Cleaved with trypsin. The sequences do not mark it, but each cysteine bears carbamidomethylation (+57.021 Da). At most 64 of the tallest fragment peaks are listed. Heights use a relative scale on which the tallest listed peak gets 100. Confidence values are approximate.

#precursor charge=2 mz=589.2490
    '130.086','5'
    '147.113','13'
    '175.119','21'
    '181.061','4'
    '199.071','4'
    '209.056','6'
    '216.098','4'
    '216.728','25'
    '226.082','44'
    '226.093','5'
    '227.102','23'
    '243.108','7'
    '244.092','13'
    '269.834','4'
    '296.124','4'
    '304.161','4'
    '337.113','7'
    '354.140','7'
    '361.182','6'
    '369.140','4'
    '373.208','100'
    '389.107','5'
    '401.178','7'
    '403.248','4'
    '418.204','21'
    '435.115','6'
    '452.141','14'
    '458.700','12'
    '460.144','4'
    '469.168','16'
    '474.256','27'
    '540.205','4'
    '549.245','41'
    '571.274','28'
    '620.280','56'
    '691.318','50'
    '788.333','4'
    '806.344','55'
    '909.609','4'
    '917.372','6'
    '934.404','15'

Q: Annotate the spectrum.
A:
  175.119 y1 +R
  304.161 y2 +E
  418.204 y3 +N
  549.245 y4 +M
  620.280 y5 +A
  691.318 y6 +A
  806.344 y7 +D
  934.404 y8 +Q
  244.092 b2 +EN
  401.178 y3-17
  788.333 y7-18
  917.372 y8-17
  458.700 y8-18(2+)
  226.082 b2-18
  354.140 b3-18
  469.168 b4-18
  540.205 b5-18
  216.098 a2
  243.108 internal NQ

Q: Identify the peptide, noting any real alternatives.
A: ENQDAAMNER (prob. 99%)

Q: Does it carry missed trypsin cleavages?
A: It has none.

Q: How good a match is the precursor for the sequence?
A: Error +0.4 ppm vs. calculated m/z 589.2488.